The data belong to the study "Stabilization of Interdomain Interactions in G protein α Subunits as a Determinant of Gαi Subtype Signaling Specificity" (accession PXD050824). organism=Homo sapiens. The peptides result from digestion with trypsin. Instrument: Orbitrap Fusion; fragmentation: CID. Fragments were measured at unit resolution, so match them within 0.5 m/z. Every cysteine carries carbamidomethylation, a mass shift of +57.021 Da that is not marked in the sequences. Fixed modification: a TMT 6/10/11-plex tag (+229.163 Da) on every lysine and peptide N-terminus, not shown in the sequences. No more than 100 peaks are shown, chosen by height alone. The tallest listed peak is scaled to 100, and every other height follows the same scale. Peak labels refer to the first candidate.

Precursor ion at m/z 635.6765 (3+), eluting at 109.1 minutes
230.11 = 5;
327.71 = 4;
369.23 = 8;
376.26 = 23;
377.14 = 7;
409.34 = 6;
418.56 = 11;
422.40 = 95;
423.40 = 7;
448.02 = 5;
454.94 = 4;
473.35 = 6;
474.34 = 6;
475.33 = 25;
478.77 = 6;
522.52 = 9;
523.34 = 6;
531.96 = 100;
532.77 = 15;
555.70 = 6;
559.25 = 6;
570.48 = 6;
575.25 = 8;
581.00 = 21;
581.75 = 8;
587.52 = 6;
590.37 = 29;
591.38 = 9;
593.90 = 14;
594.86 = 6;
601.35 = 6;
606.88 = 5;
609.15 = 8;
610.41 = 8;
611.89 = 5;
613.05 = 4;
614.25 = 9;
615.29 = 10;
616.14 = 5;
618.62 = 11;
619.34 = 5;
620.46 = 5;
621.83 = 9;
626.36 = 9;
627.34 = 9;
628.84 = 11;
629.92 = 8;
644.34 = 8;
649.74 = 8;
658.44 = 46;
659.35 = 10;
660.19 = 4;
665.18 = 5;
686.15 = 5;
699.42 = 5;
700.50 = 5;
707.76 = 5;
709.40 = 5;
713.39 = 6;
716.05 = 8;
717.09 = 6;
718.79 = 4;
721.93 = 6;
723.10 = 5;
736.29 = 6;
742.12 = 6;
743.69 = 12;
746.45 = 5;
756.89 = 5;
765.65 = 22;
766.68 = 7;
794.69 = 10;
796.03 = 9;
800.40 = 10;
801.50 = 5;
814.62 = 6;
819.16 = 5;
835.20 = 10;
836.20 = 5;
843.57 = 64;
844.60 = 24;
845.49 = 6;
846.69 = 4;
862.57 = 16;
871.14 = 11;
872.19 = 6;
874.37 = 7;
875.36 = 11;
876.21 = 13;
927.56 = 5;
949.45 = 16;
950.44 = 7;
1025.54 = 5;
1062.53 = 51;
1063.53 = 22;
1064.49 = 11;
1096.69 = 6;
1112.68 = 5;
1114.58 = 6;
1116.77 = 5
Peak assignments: 531.96 b8^2, 422.40 y6^2, 843.57 y6, 1062.53 b8, 658.44 b11^2, 590.37 y3, 475.33 y2, 844.60 y6+i, 376.26 y1, 1063.53 b8+i, 765.65 b13^2, 949.45 b7, 591.38 y3+i, 609.15 b10^2, 716.05 b12^2, 377.14 y1+i, 950.44 b7+i, 736.29 b5, 478.77 y7^2, 746.45 y5
Leading candidate: SSGCDVNLPGVN(+0.98)VK [99%]
Modifications: deamidation on N12 | Chemical formula: C75[13C]8H139N19[15N]2O27S | Monoisotopic mass: 1904.0079 Da | Precursor mass error: -0.1 ppm | Intensity explained: 49% | Bond coverage: 8 of 13 | Protein match: Neuroblast differentiation-associated protein AHNAK (AHNAK, Q09666) | Protein positions: 5499-5512 | Organism: Homo sapiens | Order not fixed by the main ion series: S1-D5, V6-N7